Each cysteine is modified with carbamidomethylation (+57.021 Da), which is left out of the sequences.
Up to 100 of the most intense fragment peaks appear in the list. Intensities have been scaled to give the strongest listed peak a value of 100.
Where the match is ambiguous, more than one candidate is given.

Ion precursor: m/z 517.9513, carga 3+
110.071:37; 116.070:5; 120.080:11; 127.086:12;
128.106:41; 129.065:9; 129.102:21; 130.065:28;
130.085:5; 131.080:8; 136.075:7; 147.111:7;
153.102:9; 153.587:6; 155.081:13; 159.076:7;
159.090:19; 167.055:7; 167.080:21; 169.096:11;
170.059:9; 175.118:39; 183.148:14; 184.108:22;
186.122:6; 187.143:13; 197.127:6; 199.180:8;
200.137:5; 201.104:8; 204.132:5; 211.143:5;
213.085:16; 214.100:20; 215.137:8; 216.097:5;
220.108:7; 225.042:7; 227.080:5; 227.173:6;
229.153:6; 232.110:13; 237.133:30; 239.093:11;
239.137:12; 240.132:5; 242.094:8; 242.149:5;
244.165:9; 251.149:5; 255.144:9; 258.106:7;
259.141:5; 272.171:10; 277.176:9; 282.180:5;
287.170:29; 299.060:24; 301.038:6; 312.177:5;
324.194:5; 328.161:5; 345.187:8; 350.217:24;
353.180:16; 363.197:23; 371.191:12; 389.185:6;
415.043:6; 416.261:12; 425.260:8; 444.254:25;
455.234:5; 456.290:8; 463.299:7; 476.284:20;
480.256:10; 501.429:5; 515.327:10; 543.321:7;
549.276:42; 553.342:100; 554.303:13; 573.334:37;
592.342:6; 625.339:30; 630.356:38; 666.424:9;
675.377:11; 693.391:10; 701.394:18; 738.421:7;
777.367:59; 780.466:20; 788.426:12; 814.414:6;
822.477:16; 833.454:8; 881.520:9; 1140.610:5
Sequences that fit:
* VHILETASAGPLSTR - 0.99
Modifications: none
Matched intensity: 26%
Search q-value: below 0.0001
Protein match: Sigma-54 dependent transcriptional regulator (NITMOv2_0015, A0A0K2G6I8)
Protein's organism: Nitrospira moscoviensis
Explained peaks:
110.071 → Imm-H
175.118 → y1
216.097 → internal SAG
237.133 → b2
259.141 → y2-NH3
287.170 → y5 2+
345.187 → y3-H2O
350.217 → b3
363.197 → y3
463.299 → b4
476.284 → y4
573.334 → y5
592.342 → b5
630.356 → y6
675.377 → b6-H2O
693.391 → b6
701.394 → y7
788.426 → y8
833.454 → b8-H2O
Apparently also in the isolation window: RSTVVPDMIGHTFAVHNGK, 4+, precursor 517.27. Ions: y1 147.111, y2 204.132, b4 444.254, y4 455.234, b5 543.321, y5 554.303, y6 625.339

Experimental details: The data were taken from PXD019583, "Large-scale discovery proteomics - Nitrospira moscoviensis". The material is from Nitrospira moscoviensis. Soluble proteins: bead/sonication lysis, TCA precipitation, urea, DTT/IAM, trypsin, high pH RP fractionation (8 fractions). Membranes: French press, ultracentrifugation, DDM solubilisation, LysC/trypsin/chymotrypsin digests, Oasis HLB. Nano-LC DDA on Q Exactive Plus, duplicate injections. Sample conditions: run type: fraction series; strain: M-1; genome: NZ_CP011801.1; material: cells; medium: NOB mineral salts medium with nitrite; setting: membrane bioreactor, steady state; extract: soluble protein fraction, high pH reversed-phase fractionated; fraction: high pH fraction 6. The peptides result from digestion with trypsin.